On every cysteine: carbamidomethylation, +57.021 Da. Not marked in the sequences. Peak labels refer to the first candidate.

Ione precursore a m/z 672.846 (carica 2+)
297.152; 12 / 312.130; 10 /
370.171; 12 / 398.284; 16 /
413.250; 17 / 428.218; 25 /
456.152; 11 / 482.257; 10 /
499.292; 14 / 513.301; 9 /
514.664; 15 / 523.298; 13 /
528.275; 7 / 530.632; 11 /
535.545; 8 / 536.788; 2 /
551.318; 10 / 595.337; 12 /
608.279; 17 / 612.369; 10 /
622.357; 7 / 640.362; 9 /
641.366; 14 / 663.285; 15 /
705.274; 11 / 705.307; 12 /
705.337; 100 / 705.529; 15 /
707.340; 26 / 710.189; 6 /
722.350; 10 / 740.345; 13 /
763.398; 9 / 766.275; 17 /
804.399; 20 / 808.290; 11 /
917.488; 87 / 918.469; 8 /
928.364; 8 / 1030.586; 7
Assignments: y7 705.337 | y9 917.488 | b5 428.218 | y8 804.399 | y6 608.279 | b7 640.362 | b7-H2O 622.357 | y10 1030.586
Candidate: GADAILVPGGFGDR (confidence 90%)
Modifications: none
Elemental formula: C59H93N17O19
Share of listed intensity explained: 42%
Bond coverage: 5 of 13
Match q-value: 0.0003
Precursor neutral mass: 1343.677 Da

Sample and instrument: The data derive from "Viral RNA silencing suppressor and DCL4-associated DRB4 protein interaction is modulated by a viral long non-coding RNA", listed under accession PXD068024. The origin of the sample is Nicotiana benthamiana. Sample conditions: material: leaf; treatment: TurboID-EYFP-p14 (bait); extract: streptavidin enrichment of biotinylated proteins; dose: 200 µM biotin; time: 40 h post-infiltration plus 6 h biotin; method: timsTOF Pro 2, DDA. The protein sample was treated with trypsin for digestion.